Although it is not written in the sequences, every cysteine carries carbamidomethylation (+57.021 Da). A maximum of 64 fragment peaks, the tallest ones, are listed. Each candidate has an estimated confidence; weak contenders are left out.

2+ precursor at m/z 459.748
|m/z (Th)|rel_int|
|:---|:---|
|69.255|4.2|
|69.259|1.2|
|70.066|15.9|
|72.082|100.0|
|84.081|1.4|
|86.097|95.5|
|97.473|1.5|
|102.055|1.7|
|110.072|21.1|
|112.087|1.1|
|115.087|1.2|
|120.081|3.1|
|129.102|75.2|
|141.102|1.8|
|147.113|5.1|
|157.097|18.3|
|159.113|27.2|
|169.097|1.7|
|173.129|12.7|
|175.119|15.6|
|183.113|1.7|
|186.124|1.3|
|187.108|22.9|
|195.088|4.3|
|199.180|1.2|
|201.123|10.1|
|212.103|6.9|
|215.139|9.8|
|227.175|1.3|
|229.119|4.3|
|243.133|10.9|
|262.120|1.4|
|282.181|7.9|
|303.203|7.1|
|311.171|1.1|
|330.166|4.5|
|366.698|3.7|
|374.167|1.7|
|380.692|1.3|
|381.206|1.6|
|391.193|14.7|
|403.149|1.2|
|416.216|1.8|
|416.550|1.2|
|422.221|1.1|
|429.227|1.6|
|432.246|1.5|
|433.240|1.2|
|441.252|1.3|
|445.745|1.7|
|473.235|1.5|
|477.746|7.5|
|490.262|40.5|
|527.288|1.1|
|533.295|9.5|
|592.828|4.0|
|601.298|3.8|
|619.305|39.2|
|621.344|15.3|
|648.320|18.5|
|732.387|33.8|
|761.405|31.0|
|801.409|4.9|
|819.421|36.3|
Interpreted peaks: 72.082 (immonium V); 86.097 (immonium L/I); 102.055 (immonium E); 112.087 (immonium R-NH3); 159.113 (a2); 169.097 (b2-H2O); 173.129 (internal-SL-CO); 175.119 (y1); 183.113 (internal-SL-H2O); 187.108 (b2); 201.123 (internal-SL); 215.139 (internal-LE-CO); 229.119 (internal-EV); 243.133 (internal-LE); 282.181 (b3-H2O); 330.166 (internal-SLE); 366.698 (y6(2+)); 374.167 (y3-NH3); 391.193 (y3); 473.235 (y4-NH3); 490.262 (y4); 601.298 (y5-H2O); 619.305 (y5); 732.387 (y6); 801.409 (y7-H2O); 819.421 (y7)
Shortlist: {"VSLEVSER": "99%"}
Molecular formula: C38H67N11O15
Monoisotopic mass: 917.4818 Da
Share of listed intensity explained: 65%
Cleavages seen: 6 of 7
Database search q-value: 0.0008
Neutral mass: 917.481 Da

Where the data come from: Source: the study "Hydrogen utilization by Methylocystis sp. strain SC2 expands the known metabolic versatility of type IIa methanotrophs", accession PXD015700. The analysed material came from Methylocystis hydrogenophila. The sample: strain: SC2; material: cells. Cleaved with trypsin. These spectra were measured on Q Exactive.